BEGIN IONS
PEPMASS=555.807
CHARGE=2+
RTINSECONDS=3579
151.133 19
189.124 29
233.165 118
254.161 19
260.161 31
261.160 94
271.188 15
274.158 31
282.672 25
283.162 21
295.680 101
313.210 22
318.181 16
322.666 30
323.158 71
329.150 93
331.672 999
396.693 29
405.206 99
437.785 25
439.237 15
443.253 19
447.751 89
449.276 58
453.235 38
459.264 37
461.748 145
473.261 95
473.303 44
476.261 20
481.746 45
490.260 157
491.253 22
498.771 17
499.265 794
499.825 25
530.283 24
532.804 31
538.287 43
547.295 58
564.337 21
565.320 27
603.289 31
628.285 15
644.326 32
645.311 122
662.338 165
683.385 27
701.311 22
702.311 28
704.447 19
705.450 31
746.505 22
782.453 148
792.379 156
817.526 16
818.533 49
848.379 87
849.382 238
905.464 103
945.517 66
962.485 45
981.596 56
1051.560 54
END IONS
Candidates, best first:
- RRFSDFLGL [very strong, 99%]
Modifications: none
Formula: C51H79N15O13
Theoretical neutral mass: 1109.5982 Da
Matched intensity: 52%
Bond coverage: 6 of 8
Fragment ions: y2 at 189.124, y4 at 449.276, b2 at 313.210, b4(2+) at 274.158, b5 at 662.338, b5(2+) at 331.672, b6(2+) at 405.206, b7(2+) at 461.748, b8(2+) at 490.260, b3-17 at 443.253, b4-17 at 530.283, b5-18 at 644.326, b5-17 at 645.311, b5-18(2+) at 322.666, b5-17(2+) at 323.158, b6-17 at 792.379, b6-17(2+) at 396.693, b7-17 at 905.464, b7-17(2+) at 453.235, b8-17 at 962.485, b8-17(2+) at 481.746, p-17(2+) at 547.295, internal FL-28 at 233.165, internal FL at 261.160, internal FLG at 318.181

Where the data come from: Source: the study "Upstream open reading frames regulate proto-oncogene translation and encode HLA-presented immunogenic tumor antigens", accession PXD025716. The sample was prepared from Homo sapiens. HLA class I immunoaffinity purification with pan-HLA antibody W6/32 from CD34-enriched progenitor cells; peptides separated on 25 cm PepMap nano-LC column, 90 min gradient, Orbitrap Fusion Lumos, data-dependent top-speed CID, m/z 400–650. Conditions of this sample: material: CD34-enriched hematopoietic progenitor cells from mobilized blood; clinical group: benign (no hematological malignancy); extract: HLA class I peptides (W6/32 immunoaffinity); method: nano-LC-MS/MS, Orbitrap Fusion Lumos, CID, positive. The peptides were analyzed without enzymatic digestion. The experiment used CID for fragmentation.